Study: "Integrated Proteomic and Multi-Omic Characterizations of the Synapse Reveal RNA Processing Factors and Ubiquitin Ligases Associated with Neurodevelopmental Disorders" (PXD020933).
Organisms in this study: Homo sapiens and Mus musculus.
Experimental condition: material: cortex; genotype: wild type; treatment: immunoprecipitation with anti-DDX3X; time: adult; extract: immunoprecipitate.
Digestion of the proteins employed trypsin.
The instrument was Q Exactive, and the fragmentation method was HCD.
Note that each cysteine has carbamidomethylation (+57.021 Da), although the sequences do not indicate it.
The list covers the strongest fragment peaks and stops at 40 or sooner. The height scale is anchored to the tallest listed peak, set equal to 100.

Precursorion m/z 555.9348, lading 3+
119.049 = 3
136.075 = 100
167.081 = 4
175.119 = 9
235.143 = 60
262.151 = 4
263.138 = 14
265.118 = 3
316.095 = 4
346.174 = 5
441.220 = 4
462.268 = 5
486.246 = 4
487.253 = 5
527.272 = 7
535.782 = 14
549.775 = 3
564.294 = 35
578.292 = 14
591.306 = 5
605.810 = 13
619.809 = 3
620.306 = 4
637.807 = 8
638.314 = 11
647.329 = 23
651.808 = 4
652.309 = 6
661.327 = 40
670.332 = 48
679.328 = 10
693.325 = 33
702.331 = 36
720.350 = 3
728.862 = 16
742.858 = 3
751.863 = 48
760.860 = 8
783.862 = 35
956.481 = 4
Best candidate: VYT(fo)M(ox)GPPREELSSR, moderate, 75%
Measured neutral mass: 1664.783 Da
Peak annotations: Imm-Y at 136.08 | a2 at 235.14 | y13-CH4SO 2+ at 751.86 | y12-CH4SO 2+ at 670.33 | y12 2+ at 702.33 | y13 2+ at 783.86 | y10 2+ at 564.29 | y12-H2O 2+ at 693.33 | y9 2+ at 535.78 | b2 at 263.14 | y11-CH4SO 2+ at 605.81 | y11 2+ isotope at 638.31 | y1 at 175.12 | y11 2+ at 637.81 | y9-NH3 2+ at 527.27 | y4 at 462.27 | y8 2+ at 487.25 | y5 at 591.31 | y2 at 262.15 | y8-NH3 at 956.48 | y6 at 720.35